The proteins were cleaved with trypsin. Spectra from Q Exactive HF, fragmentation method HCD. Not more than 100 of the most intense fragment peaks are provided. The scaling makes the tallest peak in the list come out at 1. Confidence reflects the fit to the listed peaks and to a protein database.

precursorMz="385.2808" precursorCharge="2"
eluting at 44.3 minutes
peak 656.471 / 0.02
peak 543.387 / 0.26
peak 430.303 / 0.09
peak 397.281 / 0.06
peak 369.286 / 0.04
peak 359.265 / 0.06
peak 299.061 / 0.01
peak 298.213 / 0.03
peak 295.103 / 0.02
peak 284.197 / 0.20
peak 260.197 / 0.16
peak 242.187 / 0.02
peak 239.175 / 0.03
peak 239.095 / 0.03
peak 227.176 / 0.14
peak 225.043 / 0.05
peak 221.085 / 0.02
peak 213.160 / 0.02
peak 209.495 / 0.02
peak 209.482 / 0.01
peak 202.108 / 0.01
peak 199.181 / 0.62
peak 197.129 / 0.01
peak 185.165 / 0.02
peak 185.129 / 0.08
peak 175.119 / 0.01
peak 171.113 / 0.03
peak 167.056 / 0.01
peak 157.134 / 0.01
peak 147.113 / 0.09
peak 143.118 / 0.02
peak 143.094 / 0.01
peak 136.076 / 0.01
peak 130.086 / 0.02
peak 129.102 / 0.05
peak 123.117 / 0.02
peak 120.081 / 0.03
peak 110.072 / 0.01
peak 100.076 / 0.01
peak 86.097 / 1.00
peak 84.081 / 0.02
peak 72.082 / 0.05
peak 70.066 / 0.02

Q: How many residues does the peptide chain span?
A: 7 residues in total.

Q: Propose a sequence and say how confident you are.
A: LIIAVIK
ID confidence: 99%
Close rivals: none found

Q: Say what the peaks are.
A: 72.082 = immonium V | 84.081 = immonium K-NH3 | 86.097 = immonium L/I | 129.102 = y1-H2O | 130.086 = y1-NH3 | 143.118 = int AV-CO | 147.113 = y1 | 157.134 = int IA-CO | 171.113 = int AV | 185.129 = int IA | 185.165 = int VI-CO | 199.181 = a2 | 213.160 = int VI | 227.176 = b2 | 242.187 = y2-H2O | 260.197 = y2 | 284.197 = int IAV | 298.213 = int IIA | 359.265 = y3 | 397.281 = int IIAV | 430.303 = y4 | 543.387 = y5 | 656.471 = y6

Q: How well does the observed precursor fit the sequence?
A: The computed m/z is 385.2809; the error is therefore -0.3 ppm.